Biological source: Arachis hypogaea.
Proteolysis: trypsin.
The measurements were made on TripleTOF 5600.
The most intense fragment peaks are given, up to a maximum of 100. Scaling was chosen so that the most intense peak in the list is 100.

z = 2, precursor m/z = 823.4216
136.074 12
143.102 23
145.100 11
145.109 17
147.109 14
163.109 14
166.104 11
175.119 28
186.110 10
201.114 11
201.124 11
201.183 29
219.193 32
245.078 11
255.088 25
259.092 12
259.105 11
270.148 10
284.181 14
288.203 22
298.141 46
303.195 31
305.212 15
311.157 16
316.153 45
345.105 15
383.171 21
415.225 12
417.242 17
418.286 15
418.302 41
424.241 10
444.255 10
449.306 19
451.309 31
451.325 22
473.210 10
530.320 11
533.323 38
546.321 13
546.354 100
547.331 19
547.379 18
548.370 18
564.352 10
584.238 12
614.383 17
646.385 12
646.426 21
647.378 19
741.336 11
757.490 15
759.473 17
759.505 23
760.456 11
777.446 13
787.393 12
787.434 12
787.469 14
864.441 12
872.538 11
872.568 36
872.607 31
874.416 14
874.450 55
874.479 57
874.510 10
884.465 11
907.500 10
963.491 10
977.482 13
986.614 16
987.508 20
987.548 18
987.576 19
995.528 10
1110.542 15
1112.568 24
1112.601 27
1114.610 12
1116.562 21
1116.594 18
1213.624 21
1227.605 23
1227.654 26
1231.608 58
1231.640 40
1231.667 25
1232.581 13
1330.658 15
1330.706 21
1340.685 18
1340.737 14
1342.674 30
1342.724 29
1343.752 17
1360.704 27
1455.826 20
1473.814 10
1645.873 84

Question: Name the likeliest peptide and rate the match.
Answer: DSLVDELSQELELR
ID confidence: 99%

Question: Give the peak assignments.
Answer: 175.119: y1; 288.203: y2; 298.141: b3-H2O; 316.153: b3; 415.225: b4; 417.242: y3; 530.320: y4; 787.434: y6; 874.450: y7; 987.548: y8; 1116.594: y9; 1213.624: y10-H2O; 1231.608: y10; 1330.706: y11

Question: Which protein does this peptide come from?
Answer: WIT1/2 N-terminal helical bundle domain-containing protein (Ahy_A03g016214, A0A445E2K3), residues 302 to 315; the same sequence is also encoded elsewhere (other genes: 1).